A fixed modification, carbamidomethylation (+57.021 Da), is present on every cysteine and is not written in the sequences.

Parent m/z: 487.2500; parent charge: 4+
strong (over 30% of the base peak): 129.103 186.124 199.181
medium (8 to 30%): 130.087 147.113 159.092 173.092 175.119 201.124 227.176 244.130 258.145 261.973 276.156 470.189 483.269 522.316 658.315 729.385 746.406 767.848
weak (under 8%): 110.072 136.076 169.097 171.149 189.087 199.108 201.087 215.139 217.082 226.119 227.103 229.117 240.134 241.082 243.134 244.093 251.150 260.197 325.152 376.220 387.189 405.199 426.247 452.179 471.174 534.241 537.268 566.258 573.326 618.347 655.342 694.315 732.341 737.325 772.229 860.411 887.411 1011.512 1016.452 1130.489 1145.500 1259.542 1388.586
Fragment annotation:
m/z 147.113: y1 +K
m/z 276.156: y2 +E
m/z 405.199: y3 +E
m/z 534.241: y4 +E
m/z 767.848: y12^2+
m/z 860.411: y14^2+ +GK
m/z 227.176: b2 +IL
m/z 129.103: y1-H2O
m/z 130.087: y1-NH3
m/z 258.145: y2-H2O
m/z 387.189: y3-H2O
m/z 199.181: a2
Peptide matches:
  ILGKNEETLREEEEEK | 90%
Modified residues: none
Theoretical neutral mass: 1944.9640 Da
Precursor error: +3.5 ppm
Matched intensity: 40%
Bond coverage: 6 of 15
Protein match: Small ribosomal subunit protein mS25 (MRPS25, P82663)
Protein's organism: Homo sapiens
Neutral mass: 1944.971 Da
Order taken from the database: G3-K4, N5-E12

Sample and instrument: Organism: Homo sapiens. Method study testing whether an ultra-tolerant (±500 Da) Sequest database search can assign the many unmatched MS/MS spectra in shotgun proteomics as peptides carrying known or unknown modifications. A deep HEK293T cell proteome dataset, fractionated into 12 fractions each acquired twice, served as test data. Sample details: strain: HEK293T; material: cells; method: Q Exactive, data-dependent MS/MS. The proteins underwent trypsin digestion. Frag. method: HCD.